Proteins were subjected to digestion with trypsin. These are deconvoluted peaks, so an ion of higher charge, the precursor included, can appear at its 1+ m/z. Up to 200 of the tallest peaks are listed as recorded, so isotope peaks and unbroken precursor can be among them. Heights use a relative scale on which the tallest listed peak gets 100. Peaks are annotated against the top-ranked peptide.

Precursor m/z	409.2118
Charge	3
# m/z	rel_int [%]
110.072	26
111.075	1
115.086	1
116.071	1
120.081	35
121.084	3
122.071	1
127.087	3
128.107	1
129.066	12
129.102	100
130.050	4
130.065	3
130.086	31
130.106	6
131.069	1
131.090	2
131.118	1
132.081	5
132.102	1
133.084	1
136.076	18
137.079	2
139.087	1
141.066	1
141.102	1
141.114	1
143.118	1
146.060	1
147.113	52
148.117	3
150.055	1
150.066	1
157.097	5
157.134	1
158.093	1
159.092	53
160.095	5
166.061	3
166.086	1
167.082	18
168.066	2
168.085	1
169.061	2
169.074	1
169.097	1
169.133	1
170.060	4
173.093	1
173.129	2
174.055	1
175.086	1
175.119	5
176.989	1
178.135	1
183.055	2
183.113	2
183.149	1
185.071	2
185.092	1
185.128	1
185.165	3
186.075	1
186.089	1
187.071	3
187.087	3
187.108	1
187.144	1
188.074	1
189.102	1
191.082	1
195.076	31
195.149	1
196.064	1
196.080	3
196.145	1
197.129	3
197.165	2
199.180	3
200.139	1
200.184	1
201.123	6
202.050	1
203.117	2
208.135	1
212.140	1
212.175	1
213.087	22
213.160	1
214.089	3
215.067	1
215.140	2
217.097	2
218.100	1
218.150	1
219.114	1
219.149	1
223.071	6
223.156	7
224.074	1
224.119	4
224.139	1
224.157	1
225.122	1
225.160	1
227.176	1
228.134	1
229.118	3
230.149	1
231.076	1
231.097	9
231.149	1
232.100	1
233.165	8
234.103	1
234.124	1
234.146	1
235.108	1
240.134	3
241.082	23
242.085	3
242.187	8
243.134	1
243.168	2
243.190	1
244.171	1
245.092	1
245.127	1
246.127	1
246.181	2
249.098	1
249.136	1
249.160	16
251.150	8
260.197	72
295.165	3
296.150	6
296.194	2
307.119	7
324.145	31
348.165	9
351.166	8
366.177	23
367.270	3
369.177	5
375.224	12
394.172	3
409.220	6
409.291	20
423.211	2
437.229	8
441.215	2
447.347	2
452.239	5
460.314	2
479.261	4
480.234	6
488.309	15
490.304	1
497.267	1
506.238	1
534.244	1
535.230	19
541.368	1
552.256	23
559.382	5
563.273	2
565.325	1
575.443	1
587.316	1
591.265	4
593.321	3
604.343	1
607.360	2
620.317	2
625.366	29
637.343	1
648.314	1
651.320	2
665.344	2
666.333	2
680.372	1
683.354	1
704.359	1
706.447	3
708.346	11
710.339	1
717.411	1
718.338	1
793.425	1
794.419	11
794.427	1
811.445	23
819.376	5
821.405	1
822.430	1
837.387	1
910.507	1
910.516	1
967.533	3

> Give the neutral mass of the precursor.
First m/z − 1.00728, then × 3: 1224.614 Da.

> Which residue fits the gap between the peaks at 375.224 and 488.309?
Between the peaks lies a gap of 113.085, matching leucine or isoleucine (L/I), for which the residue mass is 113.084.

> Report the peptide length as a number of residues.
The peptide is 10 residues long.

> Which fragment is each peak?
147.113: y1+, 260.197: y2+, 375.224: y3+, 488.309: y4+, 625.366: y5+, 811.445: y6+, 910.516: y7+, 967.533: y8+, 129.102: y1-H2O+, 130.086: y1-NH3+, 242.187: y2-H2O+, 243.168: y2-NH3+, 607.360: y5-H2O+, 794.419: y6-NH3+, 241.082: b2-H2O+, 231.097: a2+, 366.177: int HID, 423.211: int VWH, 437.229: int WHI, 479.261: int HIDL, 480.234: int GVWH, 552.256: int WHID, 110.072: immonium H, 159.092: immonium W, 111.075: immonium H isotope, 131.090: y1-NH3+ isotope, 148.117: y1+ isotope, 160.095: immonium W isotope, 232.100: a2+ isotope, 242.085: b2-H2O+ isotope, 243.190: y2-H2O+ isotope, 244.171: y2-NH3+ isotope

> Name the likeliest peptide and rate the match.
EEGVWHIDLK
How sure: 99%